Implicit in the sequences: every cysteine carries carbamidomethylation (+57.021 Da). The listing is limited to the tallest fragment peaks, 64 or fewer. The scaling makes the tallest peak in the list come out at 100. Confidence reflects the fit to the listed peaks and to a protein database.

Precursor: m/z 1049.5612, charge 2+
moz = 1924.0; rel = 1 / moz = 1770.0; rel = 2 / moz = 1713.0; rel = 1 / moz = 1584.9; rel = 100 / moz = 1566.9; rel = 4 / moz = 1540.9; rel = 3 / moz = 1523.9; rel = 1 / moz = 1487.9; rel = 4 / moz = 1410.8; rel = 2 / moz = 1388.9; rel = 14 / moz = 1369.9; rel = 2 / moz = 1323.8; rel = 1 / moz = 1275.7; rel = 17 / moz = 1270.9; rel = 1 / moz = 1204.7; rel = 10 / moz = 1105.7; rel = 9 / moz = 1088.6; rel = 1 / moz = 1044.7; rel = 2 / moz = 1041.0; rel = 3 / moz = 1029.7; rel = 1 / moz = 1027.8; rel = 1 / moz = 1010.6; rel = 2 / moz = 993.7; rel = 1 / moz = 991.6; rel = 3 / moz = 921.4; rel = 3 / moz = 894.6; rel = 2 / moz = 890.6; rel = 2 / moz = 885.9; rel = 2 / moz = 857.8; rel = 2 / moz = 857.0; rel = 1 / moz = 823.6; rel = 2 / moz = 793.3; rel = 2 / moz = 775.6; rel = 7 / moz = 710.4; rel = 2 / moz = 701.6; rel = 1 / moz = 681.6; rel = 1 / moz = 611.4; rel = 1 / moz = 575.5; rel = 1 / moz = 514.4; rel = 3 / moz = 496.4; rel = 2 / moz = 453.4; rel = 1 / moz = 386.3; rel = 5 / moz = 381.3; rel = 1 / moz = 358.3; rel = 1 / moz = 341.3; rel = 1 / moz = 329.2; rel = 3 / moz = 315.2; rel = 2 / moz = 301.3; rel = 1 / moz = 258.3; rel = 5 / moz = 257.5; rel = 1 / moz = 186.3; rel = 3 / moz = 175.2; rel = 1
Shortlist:
#1 AADAGKPVLAVNTDTVTAIDR: 99%
Molecular formula: C89H152N26O32
Calculated mass: 2097.1066 Da
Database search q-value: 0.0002
Labelled peaks:
moz = 1924.0; rel = 1; label = ? / moz = 1770.0; rel = 2; label = y17 / moz = 1713.0; rel = 1; label = ? / moz = 1584.9; rel = 100; label = y15 / moz = 1566.9; rel = 4; label = y15-H2O / moz = 1540.9; rel = 3; label = ? / moz = 1523.9; rel = 1; label = b16 / moz = 1487.9; rel = 4; label = y14 / moz = 1410.8; rel = 2; label = ? / moz = 1388.9; rel = 14; label = y13 / moz = 1369.9; rel = 2; label = ? / moz = 1323.8; rel = 1; label = b14 / moz = 1275.7; rel = 17; label = y12 / moz = 1270.9; rel = 1; label = ? / moz = 1204.7; rel = 10; label = y11 / moz = 1105.7; rel = 9; label = y10 / moz = 1088.6; rel = 1; label = ? / moz = 1044.7; rel = 2; label = ? / moz = 1041.0; rel = 3; label = ? / moz = 1029.7; rel = 1; label = ? / moz = 1027.8; rel = 1; label = ? / moz = 1010.6; rel = 2; label = ? / moz = 993.7; rel = 1; label = b11 / moz = 991.6; rel = 3; label = y9 / moz = 921.4; rel = 3; label = y18 2+ / moz = 894.6; rel = 2; label = b10 / moz = 890.6; rel = 2; label = y8 / moz = 885.9; rel = 2; label = ? / moz = 857.8; rel = 2; label = ? / moz = 857.0; rel = 1; label = ? / moz = 823.6; rel = 2; label = b9 / moz = 793.3; rel = 2; label = ? / moz = 775.6; rel = 7; label = y7 / moz = 710.4; rel = 2; label = b8 / moz = 701.6; rel = 1; label = ? / moz = 681.6; rel = 1; label = ? / moz = 611.4; rel = 1; label = b7 / moz = 575.5; rel = 1; label = y5 / moz = 514.4; rel = 3; label = b6 / moz = 496.4; rel = 2; label = b6-H2O / moz = 453.4; rel = 1; label = ? / moz = 386.3; rel = 5; label = ? / moz = 381.3; rel = 1; label = ? / moz = 358.3; rel = 1; label = ? / moz = 341.3; rel = 1; label = ? / moz = 329.2; rel = 3; label = b4 / moz = 315.2; rel = 2; label = ? / moz = 301.3; rel = 1; label = ? / moz = 258.3; rel = 5; label = b3 / moz = 257.5; rel = 1; label = ? / moz = 186.3; rel = 3; label = ? / moz = 175.2; rel = 1; label = y1

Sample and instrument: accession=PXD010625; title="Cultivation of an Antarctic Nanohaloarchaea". The sample: run type: fraction series; organism: Candidatus Nanohaloarchaeum antarcticus with Halorubrum lacusprofundi (enrichment co-culture); material: cells (whole cell protein extract); extract: SDS-PAGE gel slice, in-gel trypsin digest; fraction: gel slice below 52 kDa. Digest: trypsin. Acquired on Orbitrap Fusion Lumos. The fragment scans are low resolution (about ±0.5 m/z).